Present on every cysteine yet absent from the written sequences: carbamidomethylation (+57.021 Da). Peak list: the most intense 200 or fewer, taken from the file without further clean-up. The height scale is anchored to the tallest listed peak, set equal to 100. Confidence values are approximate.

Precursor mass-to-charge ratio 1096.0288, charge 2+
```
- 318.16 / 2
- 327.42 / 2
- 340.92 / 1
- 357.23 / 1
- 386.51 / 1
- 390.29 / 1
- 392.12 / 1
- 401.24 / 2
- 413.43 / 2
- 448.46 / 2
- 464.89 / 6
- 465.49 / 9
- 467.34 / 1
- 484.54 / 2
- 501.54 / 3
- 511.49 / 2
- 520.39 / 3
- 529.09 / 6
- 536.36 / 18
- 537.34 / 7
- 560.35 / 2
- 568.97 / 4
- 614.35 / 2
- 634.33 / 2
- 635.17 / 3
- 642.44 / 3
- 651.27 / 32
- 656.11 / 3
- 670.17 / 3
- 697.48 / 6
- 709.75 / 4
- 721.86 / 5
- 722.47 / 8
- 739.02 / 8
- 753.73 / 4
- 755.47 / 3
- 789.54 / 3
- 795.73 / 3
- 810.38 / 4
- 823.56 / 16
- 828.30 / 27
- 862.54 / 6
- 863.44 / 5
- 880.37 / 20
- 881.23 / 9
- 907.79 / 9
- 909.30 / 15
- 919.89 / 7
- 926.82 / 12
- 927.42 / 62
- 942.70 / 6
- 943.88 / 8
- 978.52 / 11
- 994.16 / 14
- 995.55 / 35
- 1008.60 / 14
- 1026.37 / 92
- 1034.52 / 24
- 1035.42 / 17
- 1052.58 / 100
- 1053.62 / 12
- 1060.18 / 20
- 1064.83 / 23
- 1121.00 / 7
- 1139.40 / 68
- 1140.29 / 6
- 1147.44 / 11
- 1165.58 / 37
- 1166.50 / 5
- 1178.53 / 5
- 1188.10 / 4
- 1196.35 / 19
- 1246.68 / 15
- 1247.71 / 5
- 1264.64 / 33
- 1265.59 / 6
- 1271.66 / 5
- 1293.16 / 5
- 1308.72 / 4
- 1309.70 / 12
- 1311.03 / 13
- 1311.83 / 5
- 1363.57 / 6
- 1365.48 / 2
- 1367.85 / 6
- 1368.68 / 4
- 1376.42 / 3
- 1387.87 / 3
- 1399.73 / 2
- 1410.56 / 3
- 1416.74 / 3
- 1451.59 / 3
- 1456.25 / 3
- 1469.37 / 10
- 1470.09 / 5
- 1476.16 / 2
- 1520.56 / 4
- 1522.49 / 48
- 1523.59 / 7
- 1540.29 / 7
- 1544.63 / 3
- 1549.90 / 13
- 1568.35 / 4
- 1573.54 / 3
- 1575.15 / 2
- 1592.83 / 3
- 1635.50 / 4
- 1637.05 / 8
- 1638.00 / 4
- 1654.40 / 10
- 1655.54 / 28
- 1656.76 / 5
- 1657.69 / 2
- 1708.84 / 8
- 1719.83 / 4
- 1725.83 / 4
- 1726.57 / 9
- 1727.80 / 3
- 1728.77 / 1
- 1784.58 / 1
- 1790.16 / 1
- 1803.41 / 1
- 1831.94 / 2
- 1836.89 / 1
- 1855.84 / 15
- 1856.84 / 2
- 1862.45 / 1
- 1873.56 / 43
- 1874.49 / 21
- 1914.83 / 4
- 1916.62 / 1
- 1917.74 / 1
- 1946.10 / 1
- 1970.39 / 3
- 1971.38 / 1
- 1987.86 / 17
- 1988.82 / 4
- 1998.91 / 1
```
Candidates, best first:
- [Acetyl]-TADAAGLDAVVLGDGTADAFNGK | 90%
Chemical formula: C93H147N25O36
Monoisotopic mass: 2190.0441 Da
Error: -0.5 ppm
Cleavages seen: 16 of 22
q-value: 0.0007
Neutral mass: 2190.043 Da
Order taken from the database: T1-A4, D8-A9, G15-T16, G22-K23
Identified fragments: 318.16 is y(3) | 401.24 is b(4) | 465.49 is y(4) | 529.09 is b(6) | 536.36 is y(5) | 537.34 is y(5) iso1 | 634.33 is y(6)-17 | 642.44 is b(7) | 651.27 is y(6) | 722.47 is y(7) | 810.38 is b(9)-18 | 828.30 is b(9) | 880.37 is y(9) | 881.23 is y(9) iso1 | 909.30 is b(10)-18 | 927.42 is b(10) | 978.52 is y(10)-17 | 995.55 is y(10) | 1008.60 is b(11)-18 | 1026.37 is b(11) | 1034.52 is y(11)-18 | 1035.42 is y(11)-18 iso1 | 1052.58 is y(11) | 1053.62 is y(11) iso1 | 1139.40 is b(12) | 1140.29 is b(12) iso1 | 1147.44 is y(12)-18 | 1165.58 is y(12) | 1166.50 is y(12) iso1 | 1178.53 is b(13)-18 | 1196.35 is b(13) | 1246.68 is y(13)-18 | 1247.71 is y(13)-18 iso1 | 1264.64 is y(13) | 1265.59 is y(13) iso1 | 1363.57 is y(14) | 1416.74 is y(15)-18 | 1451.59 is b(16)-18 | 1549.90 is y(16) | 1655.54 is b(18) | 1708.84 is b(19)-18 | 1719.83 is y(18) | 1726.57 is b(19) | 1855.84 is b(20)-18 | 1856.84 is b(20)-18 iso1 | 1873.56 is b(20) | 1874.49 is b(20) iso1 | 1987.86 is b(21) | 1988.82 is b(21) iso1

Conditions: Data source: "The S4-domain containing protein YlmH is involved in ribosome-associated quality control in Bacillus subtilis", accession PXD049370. The sample comes from Bacillus subtilis subsp. subtilis str. 168. The sample: strain: 168; material: cells; medium: LB; extract: anti-FLAG affinity pull-down, in-gel tryptic digest. Proteolysis: trypsin. The experiment used Q Exactive Plus as its mass spectrometer. Low-resolution MS/MS; allow 0.5 m/z on fragment masses.